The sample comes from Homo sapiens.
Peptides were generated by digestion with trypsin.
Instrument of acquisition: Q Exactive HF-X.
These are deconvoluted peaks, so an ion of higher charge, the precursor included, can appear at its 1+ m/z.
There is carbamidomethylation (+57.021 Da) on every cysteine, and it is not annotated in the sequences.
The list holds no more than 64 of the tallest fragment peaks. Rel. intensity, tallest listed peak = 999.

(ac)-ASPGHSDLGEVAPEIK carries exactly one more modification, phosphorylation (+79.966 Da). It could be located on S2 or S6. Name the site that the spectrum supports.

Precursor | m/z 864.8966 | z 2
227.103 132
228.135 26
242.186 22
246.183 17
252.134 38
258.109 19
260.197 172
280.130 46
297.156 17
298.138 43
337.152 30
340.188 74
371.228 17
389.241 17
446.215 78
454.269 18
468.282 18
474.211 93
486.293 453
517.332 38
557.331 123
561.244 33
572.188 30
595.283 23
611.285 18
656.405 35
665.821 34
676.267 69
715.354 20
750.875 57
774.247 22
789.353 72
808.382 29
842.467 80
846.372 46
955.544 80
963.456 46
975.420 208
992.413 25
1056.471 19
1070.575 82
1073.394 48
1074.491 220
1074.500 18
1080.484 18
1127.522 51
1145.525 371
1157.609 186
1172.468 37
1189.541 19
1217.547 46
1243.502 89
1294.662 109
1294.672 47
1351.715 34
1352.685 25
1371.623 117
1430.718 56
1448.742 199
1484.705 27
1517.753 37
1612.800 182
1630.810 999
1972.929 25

Evidence: y11 at 1157.609, y12 at 1294.662 and y14 at 1448.742. Fits S2. Does not fit S6. The modification is assigned to S2: (ac)-AS(ph)PGHSDLGEVAPEIK.

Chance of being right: 99%
Fragment matches: 227.103 internal PE | 242.186 y2-18 | 260.197 y2 | 280.130 b3-98 | 337.152 b4-98 | 340.188 internal PEI | 371.228 y3-18 | 389.241 y3 | 468.282 y4-18 | 474.211 b5-98 | 486.293 y4 | 557.331 y5 | 561.244 b6-98 | 572.188 b5 | 656.405 y6 | 676.267 b7-98 | 774.247 b7 | 789.353 b8-98 | 842.467 y8 | 846.372 b9-98 | 955.544 y9 | 975.420 b10-98 | 1070.575 y10 | 1073.394 b10 | 1074.491 b11-98 | 1145.525 b12-98 | 1157.609 y11 | 1172.468 b11 | 1243.502 b12 | 1294.662 y12 | 1371.623 b14-98 | 1448.742 y14 | 1484.705 b15-98 | 1517.753 y15-98